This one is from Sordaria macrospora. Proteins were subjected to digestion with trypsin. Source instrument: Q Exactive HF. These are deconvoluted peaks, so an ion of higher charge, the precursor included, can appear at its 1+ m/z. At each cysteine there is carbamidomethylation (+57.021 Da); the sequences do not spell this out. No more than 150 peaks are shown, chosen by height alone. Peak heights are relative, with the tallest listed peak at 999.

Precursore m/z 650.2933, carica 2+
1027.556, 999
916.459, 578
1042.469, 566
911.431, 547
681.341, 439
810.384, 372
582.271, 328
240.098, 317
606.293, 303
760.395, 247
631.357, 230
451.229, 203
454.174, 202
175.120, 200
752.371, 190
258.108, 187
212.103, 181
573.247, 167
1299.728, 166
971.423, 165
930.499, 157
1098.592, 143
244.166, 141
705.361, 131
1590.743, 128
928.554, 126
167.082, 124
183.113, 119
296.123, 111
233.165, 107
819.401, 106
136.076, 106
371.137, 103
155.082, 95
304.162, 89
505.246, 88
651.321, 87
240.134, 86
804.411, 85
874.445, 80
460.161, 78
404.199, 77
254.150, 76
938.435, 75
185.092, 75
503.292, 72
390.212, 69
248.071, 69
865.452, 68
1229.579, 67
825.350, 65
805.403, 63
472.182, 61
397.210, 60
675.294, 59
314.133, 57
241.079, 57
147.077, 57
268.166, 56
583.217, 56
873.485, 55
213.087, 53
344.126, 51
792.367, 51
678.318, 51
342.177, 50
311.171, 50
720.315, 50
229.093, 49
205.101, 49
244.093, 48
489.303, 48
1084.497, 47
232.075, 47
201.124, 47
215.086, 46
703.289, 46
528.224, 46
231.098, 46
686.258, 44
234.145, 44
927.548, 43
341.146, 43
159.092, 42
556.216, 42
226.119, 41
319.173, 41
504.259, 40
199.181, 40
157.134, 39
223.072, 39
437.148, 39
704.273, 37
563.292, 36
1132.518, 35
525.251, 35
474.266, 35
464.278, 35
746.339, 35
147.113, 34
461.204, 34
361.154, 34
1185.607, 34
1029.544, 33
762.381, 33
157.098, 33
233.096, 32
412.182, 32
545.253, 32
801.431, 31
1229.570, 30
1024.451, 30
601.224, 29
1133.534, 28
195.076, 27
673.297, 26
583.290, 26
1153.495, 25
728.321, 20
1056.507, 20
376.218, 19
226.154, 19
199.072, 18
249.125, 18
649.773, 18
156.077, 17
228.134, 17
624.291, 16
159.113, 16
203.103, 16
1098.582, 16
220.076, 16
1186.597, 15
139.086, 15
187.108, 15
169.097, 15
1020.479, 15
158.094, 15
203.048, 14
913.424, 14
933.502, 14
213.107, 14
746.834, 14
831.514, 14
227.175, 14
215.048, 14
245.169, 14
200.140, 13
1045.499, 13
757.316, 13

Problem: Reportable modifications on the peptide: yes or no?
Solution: No, none to report.

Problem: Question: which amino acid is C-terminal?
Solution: It is arginine (R).

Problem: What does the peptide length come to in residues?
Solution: Length: 10 residues.

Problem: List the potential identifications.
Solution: {"EQMTEVMFER": "near certain, 99%"}

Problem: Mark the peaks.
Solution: 175.120 (y1); 304.162 (y2); 451.229 (y3); 582.271 (y4); 681.341 (y5); 810.384 (y6); 911.431 (y7); 1042.469 (y8); 258.108 (b2); 158.094 (y1-NH3); 792.367 (y6-H2O); 1153.495 (y9-NH3); 240.098 (b2-H2O); 241.079 (b2-NH3); 371.137 (b3-H2O); 472.182 (b4-H2O); 601.224 (b5-H2O); 361.154 (a3); 461.204 (internal MTEV)